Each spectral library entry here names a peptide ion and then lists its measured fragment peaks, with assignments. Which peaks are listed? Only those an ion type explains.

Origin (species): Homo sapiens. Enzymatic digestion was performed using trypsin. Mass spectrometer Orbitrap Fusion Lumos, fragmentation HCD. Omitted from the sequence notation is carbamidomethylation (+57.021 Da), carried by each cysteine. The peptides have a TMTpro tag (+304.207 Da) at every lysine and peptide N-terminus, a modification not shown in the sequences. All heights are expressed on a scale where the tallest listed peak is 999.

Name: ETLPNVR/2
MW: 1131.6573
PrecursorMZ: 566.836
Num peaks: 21
158.09 74 y1-17
175.12 566 y1
257.16 139 y2-17
274.19 106 y2
311.17 160 int PNV
371.20 128 y3-17
406.26 63 a1
434.26 288 b1
468.26 542 y4-17
485.28 215 y4
535.31 312 b2
557.83 97 prec-18^2
581.34 72 y5-17
598.37 120 y5
620.39 148 a3
630.38 81 b3-18
648.39 999 b3
699.41 538 y6
859.48 345 b5
930.56 60 a6
958.56 56 b6
How sure: very high, 98%

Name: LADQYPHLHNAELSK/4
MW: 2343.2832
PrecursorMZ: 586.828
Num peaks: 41
110.07 88 imm(H)
136.08 479 imm(Y)
207.12 44 int PH-28
235.12 127 int PH
244.09 41 int DQ
251.15 45 int HL
252.11 43 int HN
269.68 75 y2^2
305.21 90 whole tag
348.20 42 int PHL
418.30 188 b1
451.32 493 y1
452.19 42 int HNAE
460.58 77 b9^3
485.26 38 int PHLH
489.34 177 b2
498.60 406 b10^3
522.28 157 b11^3
538.35 999 y2
565.30 208 b7^2
599.30 96 int PHLHN
604.36 383 b3
621.84 119 b8^2
651.44 380 y3
670.34 84 int PHLHNA
690.37 325 b9^2
704.43 41 a4
725.41 102 y10^2
732.42 540 b4
747.39 186 b10^2
762.47 39 y4-18
780.48 131 y4
782.91 155 b11^2
838.92 43 b12-17^2
847.43 237 b12^2
851.51 50 y5
867.49 49 a5
895.48 244 b5
965.56 38 y6
1129.60 50 b7
1242.68 41 b8
How sure: very high, 99%

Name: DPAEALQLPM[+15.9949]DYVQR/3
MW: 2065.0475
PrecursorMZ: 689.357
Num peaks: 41
157.13 59 int AL-28
175.12 94 y1
185.13 37 int AL
201.09 27 int AE
214.15 51 int LQ-28
242.15 112 int LQ
245.10 55 int PM[+15.9949]
286.15 34 y2-17
298.14 34 int PAE
303.18 51 y2
313.19 25 int ALQ
360.12 46 int PM[+15.9949]D
402.25 38 y3
420.24 456 b1
430.72 80 y7-64^2
462.72 234 y7^2
517.29 152 b2
523.19 22 int PM[+15.9949]DY
560.34 26 a3
565.31 246 y4
588.33 318 b3
663.31 19 y5-17
680.34 114 y5
717.37 660 b4
760.42 61 a5
763.37 71 y6-64
788.41 999 b5
827.37 71 y6
860.43 872 y7-64
873.50 33 a6
901.49 277 b6
924.42 569 y7
973.51 196 y8-64
1001.56 21 a7
1029.55 175 b7
1037.51 116 y8
1101.57 97 y9-64
1102.57 109 y9-64+i
1142.64 20 b8
1148.54 28 y9-17
1165.57 68 y9
How sure: very high, 99%